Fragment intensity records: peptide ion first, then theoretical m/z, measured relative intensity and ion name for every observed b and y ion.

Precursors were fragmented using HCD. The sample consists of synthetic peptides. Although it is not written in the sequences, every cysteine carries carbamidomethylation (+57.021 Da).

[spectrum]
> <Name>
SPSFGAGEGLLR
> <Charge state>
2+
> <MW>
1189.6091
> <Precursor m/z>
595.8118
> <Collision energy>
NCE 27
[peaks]
175.1190 / 5 "y1"; 185.0921 / 30 "b2"; 272.1241 / 18 "b3"; 288.2030 / 3 "y2"; 401.2871 / 1 "y3"; 419.1925 / 7 "b4";
458.3085 / 12 "y4"; 460.2534 / 5 "y9++"; 476.2140 / 4 "b5"; 503.7694 / 5 "y10++"; 547.2511 / 7 "b6"; 552.2958 / 44 "y11++";
604.2725 / 1 "b7"; 644.3726 / 39 "y6"; 715.4097 / 22 "y7"; 733.3151 / 3 "b8"; 772.4312 / 100 "y8"; 903.4207 / 1 "b10";
919.4996 / 39 "y9"; 1006.5316 / 48 "y10"; 1016.5048 / 2 "b11"; 1103.5844 / 1 "y11"

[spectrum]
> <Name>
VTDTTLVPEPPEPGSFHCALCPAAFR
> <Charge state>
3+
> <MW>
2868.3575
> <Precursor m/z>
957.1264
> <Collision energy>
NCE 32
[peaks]
175.1190 / 6 "y1"; 201.1234 / 5 "b2"; 316.1503 / 1 "b3"; 417.1980 / 4 "b4"; 518.2457 / 1 "b5"; 533.2521 / 1 "y9++";
561.3143 / 7 "y5"; 631.3297 / 11 "b6"; 721.3450 / 4 "y6"; 730.3981 / 3 "b7"; 795.8688 / 16 "y14++"; 834.4291 / 2 "y7";
860.3901 / 2 "y15++"; 905.4662 / 3 "y8"; 908.9165 / 8 "y16++"; 956.4935 / 1 "b9"; 957.4429 / 100 "y17++"; 1065.4968 / 5 "y9";
1070.4906 / 11 "y19++"; 1120.0248 / 3 "y20++"; 1155.0325 / 2 "b21++"; 1202.5558 / 4 "y10"; 1203.5588 / 3 "b22++"; 1349.6241 / 2 "y11";
1590.7305 / 11 "y14"; 1816.8258 / 4 "y16"; 1913.8785 / 2 "y17"

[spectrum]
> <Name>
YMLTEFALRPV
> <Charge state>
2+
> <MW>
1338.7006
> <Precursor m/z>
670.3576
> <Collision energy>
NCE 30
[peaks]
118.0863 / 2 "y1"; 215.1390 / 55 "y2"; 295.1111 / 89 "b2"; 371.2401 / 21 "y3"; 408.1952 / 12 "b3"; 484.3242 / 21 "y4";
509.2428 / 5 "b4"; 555.3613 / 35 "y5"; 702.4297 / 64 "y6"; 831.4723 / 68 "y7"; 932.5200 / 100 "y8"; 1045.6040 / 82 "y9";
1125.5762 / 25 "b9"; 1176.6445 / 7 "y10"

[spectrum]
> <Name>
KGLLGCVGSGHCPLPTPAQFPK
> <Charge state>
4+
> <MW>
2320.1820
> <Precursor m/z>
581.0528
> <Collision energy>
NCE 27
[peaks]
147.1128 / 2 "y1"; 186.1237 / 1 "b2"; 244.1656 / 6 "y2"; 299.2078 / 1 "b3"; 315.1756 / 6 "b6++"; 344.1949 / 38 "y6++";
364.7098 / 2 "b7++"; 391.2340 / 4 "y3"; 393.2206 / 2 "b8++"; 409.5305 / 2 "b12+++"; 412.2918 / 3 "b4"; 436.7366 / 2 "b9++";
441.8814 / 2 "b13+++"; 443.2451 / 7 "y8++"; 464.9079 / 2 "y12+++"; 465.2473 / 1 "b10++"; 469.3133 / 3 "b5"; 479.5761 / 1 "b14+++";
511.9270 / 1 "b15+++"; 519.2925 / 3 "y4"; 533.7767 / 4 "b11++"; 545.6096 / 5 "b16+++"; 590.3297 / 9 "y5"; 601.6395 / 1 "b18+++";
613.7921 / 74 "b12++"; 628.3288 / 1 "y11++"; 629.3439 / 19 "b6"; 662.3185 / 23 "b13++"; 687.3824 / 81 "y6"; 696.8583 / 1 "y12++";
718.8605 / 100 "b14++"; 725.3690 / 1 "y13++"; 725.6995 / 1 "b21+++"; 728.4124 / 5 "b7"; 767.3868 / 1 "b15++"; 768.8850 / 1 "y14++";
785.4338 / 2 "b8"; 797.3958 / 4 "y15++"; 817.9107 / 9 "b16++"; 846.9299 / 1 "y16++"; 872.4658 / 1 "b9"; 885.4828 / 23 "y8";
929.4873 / 1 "b10"; 1066.5463 / 2 "b11"; 1095.6198 / 1 "y10"; 1226.5769 / 1 "b12"

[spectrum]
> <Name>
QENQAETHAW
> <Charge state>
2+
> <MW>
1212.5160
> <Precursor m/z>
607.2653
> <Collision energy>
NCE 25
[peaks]
205.0972 / 22 "y1"; 258.1085 / 41 "b2"; 276.1343 / 26 "y2"; 372.1514 / 41 "b3"; 413.1932 / 28 "y3"; 421.6932 / 7 "y7++";
469.7018 / 15 "b8++"; 478.7147 / 23 "y8++"; 500.2100 / 9 "b4"; 505.2203 / 37 "b9++"; 514.2408 / 72 "y4"; 543.2360 / 3 "y9++";
571.2471 / 5 "b5"; 643.2834 / 79 "y5"; 700.2897 / 6 "b6"; 714.3206 / 100 "y6"; 801.3373 / 2 "b7"; 842.3792 / 19 "y7";
938.3962 / 7 "b8"; 956.4221 / 53 "y8"; 1009.4333 / 4 "b9"; 1085.4647 / 7 "y9"

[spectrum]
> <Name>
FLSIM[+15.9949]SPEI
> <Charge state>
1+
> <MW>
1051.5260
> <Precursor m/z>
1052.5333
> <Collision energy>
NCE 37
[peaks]
261.1598 / 73 "b2"; 348.1918 / 44 "b3"; 358.1973 / 100 "y3"; 445.2293 / 11 "y4"

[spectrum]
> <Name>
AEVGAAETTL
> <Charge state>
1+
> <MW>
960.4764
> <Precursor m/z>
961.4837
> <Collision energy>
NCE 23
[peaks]
201.0870 / 4 "b2"; 233.1496 / 2 "y2"; 300.1554 / 3 "b3"; 334.1973 / 5 "y3"; 357.1768 / 6 "b4"; 428.2140 / 34 "b5";
463.2399 / 8 "y4"; 499.2511 / 56 "b6"; 534.2770 / 21 "y5"; 605.3141 / 7 "y6"; 628.2937 / 100 "b7"; 662.3356 / 29 "y7";
729.3414 / 94 "b8"; 761.4039 / 34 "y8"; 830.3890 / 59 "b9"

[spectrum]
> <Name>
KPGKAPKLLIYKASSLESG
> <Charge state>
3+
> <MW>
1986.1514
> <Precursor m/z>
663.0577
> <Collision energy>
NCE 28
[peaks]
163.0713 / 100 "y2"; 226.1550 / 20 "b2"; 283.1765 / 9 "b3"; 292.1139 / 8 "y3"; 354.2318 / 17 "b7++"; 410.7738 / 18 "b8++";
411.2714 / 14 "b4"; 467.3158 / 47 "b9++"; 523.8578 / 44 "b10++"; 605.3895 / 12 "b11++"; 704.9556 / 10 "b13++"; 748.4716 / 15 "b14++";
791.9876 / 17 "b15++"; 848.5297 / 55 "b16++"; 913.0509 / 85 "b17++"; 930.0355 / 18 "y18++"; 941.4575 / 26 "y9"; 1054.5415 / 16 "y10"

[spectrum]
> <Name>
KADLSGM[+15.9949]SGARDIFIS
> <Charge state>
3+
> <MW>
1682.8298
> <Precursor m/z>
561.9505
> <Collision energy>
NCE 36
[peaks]
106.0499 / 89 "y1"; 200.1394 / 8 "b2"; 219.1339 / 27 "y2"; 258.1448 / 1 "b5++"; 315.1663 / 12 "b3"; 360.1733 / 2 "b7++";
428.2504 / 9 "b4"; 515.2824 / 4 "b5"; 545.7691 / 3 "b11++"; 572.3038 / 11 "b6"; 603.2826 / 83 "b12++"; 659.8246 / 91 "b13++";
733.3588 / 100 "b14++"; 789.9009 / 10 "b15++"; 1318.6420 / 2 "b13"

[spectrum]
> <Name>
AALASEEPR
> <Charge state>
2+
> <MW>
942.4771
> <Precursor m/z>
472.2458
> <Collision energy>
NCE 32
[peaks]
143.0815 / 18 "b2"; 175.1190 / 5 "y1"; 256.1656 / 27 "b3"; 272.1717 / 38 "y2"; 309.1481 / 1 "y5++"; 327.2027 / 3 "b4";
344.6667 / 1 "y6++"; 401.2087 / 12 "y7++"; 401.2143 / 12 "y3"; 414.2347 / 1 "b5"; 436.7273 / 1 "y8++"; 530.2569 / 12 "y4";
617.2889 / 85 "y5"; 688.3260 / 100 "y6"; 801.4101 / 30 "y7"; 872.4472 / 3 "y8"

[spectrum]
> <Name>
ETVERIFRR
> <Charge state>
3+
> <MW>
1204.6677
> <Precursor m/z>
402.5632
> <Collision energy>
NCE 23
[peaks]
175.1190 / 14 "y1"; 231.0975 / 10 "b2"; 296.1899 / 6 "y4++"; 374.2405 / 25 "y5++"; 438.7617 / 20 "y6++"; 488.2960 / 100 "y7++";
516.2853 / 23 "b8++"; 538.8198 / 58 "y8++"

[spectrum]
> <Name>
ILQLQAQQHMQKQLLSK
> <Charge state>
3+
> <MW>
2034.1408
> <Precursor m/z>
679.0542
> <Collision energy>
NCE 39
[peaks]
147.1128 / 100 "y1"; 227.1754 / 45 "b2"; 234.1448 / 63 "y2"; 347.2289 / 33 "y3"; 355.2340 / 38 "b3"; 556.8159 / 19 "y9++";
716.4665 / 17 "y6"; 720.3930 / 20 "y12++"; 844.5251 / 16 "y7"; 975.5656 / 16 "y8"